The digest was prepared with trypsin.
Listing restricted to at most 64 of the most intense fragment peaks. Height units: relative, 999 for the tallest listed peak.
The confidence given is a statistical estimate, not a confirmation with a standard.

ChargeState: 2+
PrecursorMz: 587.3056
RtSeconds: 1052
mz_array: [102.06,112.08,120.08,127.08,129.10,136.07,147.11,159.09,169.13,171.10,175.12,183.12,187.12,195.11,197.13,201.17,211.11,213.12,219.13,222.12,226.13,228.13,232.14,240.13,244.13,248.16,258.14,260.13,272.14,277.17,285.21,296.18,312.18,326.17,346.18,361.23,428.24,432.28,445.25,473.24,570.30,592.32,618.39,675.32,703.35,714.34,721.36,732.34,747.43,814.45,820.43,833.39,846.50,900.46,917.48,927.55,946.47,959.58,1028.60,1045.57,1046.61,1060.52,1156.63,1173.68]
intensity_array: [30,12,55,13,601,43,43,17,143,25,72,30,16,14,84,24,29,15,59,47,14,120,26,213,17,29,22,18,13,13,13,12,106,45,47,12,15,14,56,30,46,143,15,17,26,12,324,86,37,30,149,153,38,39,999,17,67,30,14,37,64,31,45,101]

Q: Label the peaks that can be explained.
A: 175.12 y1 +R, 312.18 y2 +H, 675.32 y5 +TFD, 732.34 y6 +G, 833.39 y7 +T, 946.47 y8 +I, 1060.52 y9 +N, 228.13 b2 +IN, 714.34 y6-H2O, 120.08 immonium F

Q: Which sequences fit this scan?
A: INITGTFDHR
Chance of being right: 99%

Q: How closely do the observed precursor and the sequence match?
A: Referenced to the computed m/z of 587.3042, the error is +2.4 ppm.

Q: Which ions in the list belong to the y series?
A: y1, y2, y5, y6, y7, y8 and y9.

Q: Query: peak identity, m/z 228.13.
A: At m/z 228.13 the ion is b2, which denotes the first 2 residues (IN), charge 1+.